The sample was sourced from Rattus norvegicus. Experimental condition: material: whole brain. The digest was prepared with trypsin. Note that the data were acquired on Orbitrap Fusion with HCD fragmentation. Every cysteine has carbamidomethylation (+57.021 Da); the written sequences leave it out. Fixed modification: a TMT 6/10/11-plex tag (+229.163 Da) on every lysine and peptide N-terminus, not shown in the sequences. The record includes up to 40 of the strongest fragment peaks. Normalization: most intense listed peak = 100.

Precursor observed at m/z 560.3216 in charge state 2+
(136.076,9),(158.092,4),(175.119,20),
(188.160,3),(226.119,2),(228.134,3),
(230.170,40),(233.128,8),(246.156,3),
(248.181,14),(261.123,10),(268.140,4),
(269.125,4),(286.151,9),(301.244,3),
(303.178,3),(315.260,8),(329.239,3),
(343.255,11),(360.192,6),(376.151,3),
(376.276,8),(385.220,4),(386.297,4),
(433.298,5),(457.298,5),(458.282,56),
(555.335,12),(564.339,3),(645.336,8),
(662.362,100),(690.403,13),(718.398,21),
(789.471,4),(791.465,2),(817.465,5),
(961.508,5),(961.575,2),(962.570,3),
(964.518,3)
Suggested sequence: LDPYVQR, 0.99
PTMs: only the fixed ones
Elemental formula: C48[13C]4H83N12[15N]O14
Calculated monoisotopic mass: 1118.6287 Da
Precursor mass error: -0.0 ppm
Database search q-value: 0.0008
Assignments:
ion	m/z
y5+	662.362
b2+	458.282
intact tag	230.170
b4+	718.398
y1+	175.119
a4+	690.403
b3+	555.335
b1+	343.255
int PY	261.123
imm(Y)	136.076
y2-NH3+	286.151
int PY-CO	233.128
y5-NH3+	645.336
a1+	315.260
int PYV	360.192
b5+	817.465
y1-NH3+	158.092
a5+	789.471
y3-NH3+	385.220
int VQ	228.134
y2+	303.178
int DPY	376.151